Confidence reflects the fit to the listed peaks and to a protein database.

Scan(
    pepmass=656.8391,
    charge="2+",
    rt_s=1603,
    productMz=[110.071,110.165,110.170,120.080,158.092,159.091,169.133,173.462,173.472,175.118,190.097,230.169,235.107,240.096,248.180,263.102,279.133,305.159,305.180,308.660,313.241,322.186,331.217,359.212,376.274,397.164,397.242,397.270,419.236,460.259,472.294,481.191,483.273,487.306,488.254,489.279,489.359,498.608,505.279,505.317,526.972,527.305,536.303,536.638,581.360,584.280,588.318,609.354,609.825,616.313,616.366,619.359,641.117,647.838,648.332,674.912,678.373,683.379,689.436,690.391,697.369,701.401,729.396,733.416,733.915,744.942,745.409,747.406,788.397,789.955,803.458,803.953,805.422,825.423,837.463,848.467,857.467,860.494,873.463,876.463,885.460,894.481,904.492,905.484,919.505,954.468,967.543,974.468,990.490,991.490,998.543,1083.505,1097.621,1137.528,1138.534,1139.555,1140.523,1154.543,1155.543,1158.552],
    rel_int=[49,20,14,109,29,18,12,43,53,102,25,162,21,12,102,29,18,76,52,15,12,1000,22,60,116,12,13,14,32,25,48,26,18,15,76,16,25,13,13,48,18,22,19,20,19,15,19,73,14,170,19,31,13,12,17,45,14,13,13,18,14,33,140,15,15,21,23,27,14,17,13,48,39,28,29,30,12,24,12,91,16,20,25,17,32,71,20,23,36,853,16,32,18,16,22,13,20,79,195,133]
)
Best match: [+229.1629]-EEQLFDFR, near certain
Modified residues: a TMT 6/10/11-plex tag on the N-terminus; Chemical formula: C57[13C]4H90N13[15N]O18; Mass error: -1.9 ppm; Intensity explained: 59%; Cleavages seen: 7 of 7; Protein: Vacuolar protein sorting-associated protein 45 (CTHT_0023980, G0S539); Location: 213-220; Observed mass: 1311.664 Da; Order taken from the database: none
Fragment annotation:
120.080,imm F
158.092,y1-NH3
175.118,y1
230.169,whole tag
235.107,internal FD-CO
263.102,internal FD
305.159,y2-NH3
322.186,y2
331.217,a1
359.212,b1
460.259,a2
488.254,b2
584.280,y4
588.318,a3
616.313,b3
647.838,precursor-H2O 2+
697.369,y5
701.401,a4
729.396,b4
825.423,y6
848.467,a5
876.463,b5
954.468,y7
974.468,b6-NH3
991.490,b6

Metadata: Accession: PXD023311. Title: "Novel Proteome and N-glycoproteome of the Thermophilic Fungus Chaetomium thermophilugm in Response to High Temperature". In terms of species, the sample is from Thermochaetoides thermophila. Experimental condition: strain: CGMCC 3.17990; material: mycelium; medium: CCM medium; time: 3 days growth; temperature: 30, 50 and 55 °C mixed in one TMT set; fraction: 6. Protease for the digest: trypsin. Instrument and fragmentation method: Q Exactive Plus, HCD.